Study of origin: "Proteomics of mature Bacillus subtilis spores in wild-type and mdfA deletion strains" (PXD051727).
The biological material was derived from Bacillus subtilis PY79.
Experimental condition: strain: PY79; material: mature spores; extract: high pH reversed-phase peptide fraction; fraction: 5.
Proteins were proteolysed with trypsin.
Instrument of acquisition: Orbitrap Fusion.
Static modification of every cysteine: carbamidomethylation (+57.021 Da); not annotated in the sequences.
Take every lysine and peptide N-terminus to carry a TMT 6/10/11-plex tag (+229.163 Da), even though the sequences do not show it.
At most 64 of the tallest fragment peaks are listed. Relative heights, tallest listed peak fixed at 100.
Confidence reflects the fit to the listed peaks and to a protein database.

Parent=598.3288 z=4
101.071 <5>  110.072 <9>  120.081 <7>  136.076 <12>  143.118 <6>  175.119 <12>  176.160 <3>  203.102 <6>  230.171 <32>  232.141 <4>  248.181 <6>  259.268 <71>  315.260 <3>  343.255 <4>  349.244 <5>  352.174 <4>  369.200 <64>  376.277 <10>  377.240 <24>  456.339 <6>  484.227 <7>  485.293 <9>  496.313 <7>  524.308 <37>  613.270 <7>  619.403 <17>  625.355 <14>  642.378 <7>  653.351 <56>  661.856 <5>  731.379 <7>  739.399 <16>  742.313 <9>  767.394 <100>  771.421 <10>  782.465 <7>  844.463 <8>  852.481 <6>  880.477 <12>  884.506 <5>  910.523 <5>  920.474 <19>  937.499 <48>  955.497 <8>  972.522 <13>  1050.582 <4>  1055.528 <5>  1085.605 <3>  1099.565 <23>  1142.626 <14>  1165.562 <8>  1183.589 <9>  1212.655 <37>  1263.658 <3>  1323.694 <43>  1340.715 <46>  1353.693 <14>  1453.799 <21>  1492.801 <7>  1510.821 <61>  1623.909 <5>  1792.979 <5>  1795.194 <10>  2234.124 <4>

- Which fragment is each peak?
  767.394 is b4, 369.200 is y3, 1510.821 is y11, 653.351 is b3, 937.499 is b6, 1340.715 is y9, 1323.694 is y9-NH3, 524.308 is b2, 1212.655 is y8, 230.171 is whole tag, 377.240 is b1, 1099.565 is y7, 1453.799 is y10, 920.474 is b6-NH3, 739.399 is b15+++, 625.355 is a3, 880.477 is b5, 175.119 is y1, 742.313 is y6, 110.072 is Imm-H, 120.081 is Imm-F, 731.379 is int KEED, 484.227 is y4, 1492.801 is y11-H2O, 496.313 is a2, 613.270 is y5, 852.481 is a5, 101.071 is Imm-Q, 661.856 is y9-H2O++, 1623.909 is y12, 349.244 is a1, 352.174 is y3-NH3, 1050.582 is b7, 232.141 is y2

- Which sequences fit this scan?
  FFENLGIQLKEEDHGR
Conf.: 0.99

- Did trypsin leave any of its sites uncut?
  n = 1; after K10.